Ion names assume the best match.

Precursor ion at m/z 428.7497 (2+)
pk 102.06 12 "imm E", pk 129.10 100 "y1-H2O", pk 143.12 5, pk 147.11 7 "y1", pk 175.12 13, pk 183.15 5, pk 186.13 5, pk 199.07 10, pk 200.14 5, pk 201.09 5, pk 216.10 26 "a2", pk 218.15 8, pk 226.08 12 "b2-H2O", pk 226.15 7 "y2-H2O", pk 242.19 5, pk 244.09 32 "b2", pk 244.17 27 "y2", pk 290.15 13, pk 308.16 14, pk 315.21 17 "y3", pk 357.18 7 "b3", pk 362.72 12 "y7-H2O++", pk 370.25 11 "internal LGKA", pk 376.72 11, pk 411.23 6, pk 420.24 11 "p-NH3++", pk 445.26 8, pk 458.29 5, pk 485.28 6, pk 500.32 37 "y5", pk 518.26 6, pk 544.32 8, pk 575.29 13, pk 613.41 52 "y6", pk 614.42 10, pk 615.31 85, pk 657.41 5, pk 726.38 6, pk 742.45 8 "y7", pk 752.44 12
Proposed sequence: NELGKAPK (99%)
Mods: none
Theoretical neutral mass: 855.4814 Da
Intensity explained: 58%
Cleavages seen: 6 of 7
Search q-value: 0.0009
Protein: Alanine-tRNA ligase (DEACI_0961, A0A8S0XCJ8)
Position in protein: 6-13
Observed mass: 855.485 Da
Stretches of unproven order: G4-K5

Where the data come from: Sampled organism(s): Acididesulfobacillus acetoxydans. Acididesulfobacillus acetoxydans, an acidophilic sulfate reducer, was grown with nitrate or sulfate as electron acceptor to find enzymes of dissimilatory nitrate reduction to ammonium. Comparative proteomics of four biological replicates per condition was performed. The sample: strain: DSM 29876; material: cells; medium: anoxic basal medium with glycerol and yeast extract; time: mid-exponential phase; treatment: sulfate as electron acceptor (20 mM sulfate). Proteins were proteolysed with trypsin. Mass spectrometer Orbitrap Exploris 480, fragmentation HCD.